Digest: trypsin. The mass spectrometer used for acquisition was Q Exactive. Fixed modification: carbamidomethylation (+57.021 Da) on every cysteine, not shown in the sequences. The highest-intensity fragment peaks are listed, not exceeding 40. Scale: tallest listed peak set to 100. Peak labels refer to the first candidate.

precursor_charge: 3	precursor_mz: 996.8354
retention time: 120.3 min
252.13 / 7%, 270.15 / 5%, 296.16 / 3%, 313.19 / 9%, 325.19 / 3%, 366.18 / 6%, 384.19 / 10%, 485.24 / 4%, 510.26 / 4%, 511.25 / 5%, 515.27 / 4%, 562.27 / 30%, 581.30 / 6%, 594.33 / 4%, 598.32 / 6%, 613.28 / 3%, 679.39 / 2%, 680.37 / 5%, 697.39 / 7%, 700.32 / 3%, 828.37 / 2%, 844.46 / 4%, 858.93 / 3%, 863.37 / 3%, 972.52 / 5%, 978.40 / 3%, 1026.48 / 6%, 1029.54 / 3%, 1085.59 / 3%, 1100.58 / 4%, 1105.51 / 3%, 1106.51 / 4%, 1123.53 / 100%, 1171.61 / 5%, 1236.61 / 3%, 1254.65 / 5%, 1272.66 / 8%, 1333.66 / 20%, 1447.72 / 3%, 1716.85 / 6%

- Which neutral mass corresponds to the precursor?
  The expression (m/z − 1.00728) × 3 evaluates to 2987.484 Da.

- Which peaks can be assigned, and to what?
  252.13 int ATP-18 | 270.15 int ATP | 296.16 b3-17 | 313.19 b3 | 325.19 int NPI | 384.19 int PATN | 510.26 b5-17 | 511.25 y4 | 562.27 y9^2 | 581.30 b6-17 | 594.33 int PATNPI | 598.32 b6 | 613.28 int PPTMW | 679.39 b7-18 | 680.37 b7-17 | 697.39 b7 | 700.32 int PPTMWS | 828.37 y6 | 844.46 b8 | 858.93 y15^2 | 972.52 b9 | 1026.48 y8 | 1029.54 b10 | 1100.58 b11 | 1105.51 y9-18 | 1106.51 y9-17 | 1123.53 y9 | 1171.61 b12 | 1236.61 y10 | 1254.65 b13-18 | 1272.66 b13 | 1333.66 y11 | 1716.85 y15

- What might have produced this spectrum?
  QAIVDAVFQGAATPATNPIPPTMWSYNK (0.99)

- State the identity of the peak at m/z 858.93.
  m/z 858.93 is assigned as y15^2, that is, the last 15 residues (PATNPIPPTMWSYNK), charge 2+.